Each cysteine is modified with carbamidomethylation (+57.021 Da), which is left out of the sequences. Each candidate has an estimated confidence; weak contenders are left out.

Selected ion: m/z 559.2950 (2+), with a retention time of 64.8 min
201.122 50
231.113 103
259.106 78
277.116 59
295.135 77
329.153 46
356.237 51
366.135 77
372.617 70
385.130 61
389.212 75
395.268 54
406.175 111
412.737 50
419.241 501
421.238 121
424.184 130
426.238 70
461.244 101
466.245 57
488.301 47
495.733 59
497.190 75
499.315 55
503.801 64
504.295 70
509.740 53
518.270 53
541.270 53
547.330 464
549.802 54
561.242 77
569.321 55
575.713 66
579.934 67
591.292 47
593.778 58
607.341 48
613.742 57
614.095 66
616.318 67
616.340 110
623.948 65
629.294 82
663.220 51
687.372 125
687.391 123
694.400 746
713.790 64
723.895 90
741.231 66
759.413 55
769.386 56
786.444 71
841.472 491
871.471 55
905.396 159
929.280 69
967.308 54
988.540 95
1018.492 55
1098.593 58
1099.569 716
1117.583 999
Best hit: EFFFKPFR
Match confidence: high
Other contenders: nothing close
Modifications: none | Formula: C58H76N12O11 | Error: -0.2 ppm | Intensity explained: 47% | Cleavages seen: 5 of 7 | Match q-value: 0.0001 | Protein match: Nucleoid-associated protein (SAMN05444388_102499, A0A1M5JEX9) | Protein's organism: Flavobacterium johnsoniae | Residues the ladder does not order: P6-R8
Annotated peaks: {"b2-H2O+": 259.106, "b2+": 277.116, "b3-H2O+": 406.175, "y3+": 419.241, "y6++": 421.238, "b3+": 424.184, "y4+": 547.330, "y5+": 694.400, "y6+": 841.472, "y7+": 988.540, "parent+": 1117.583}

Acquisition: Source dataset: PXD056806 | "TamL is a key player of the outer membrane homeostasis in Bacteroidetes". The sample derives from Flavobacterium johnsoniae. Sample details: medium: CYE medium. Cleaved with trypsin. The mass spectrometer was timsTOF Pro.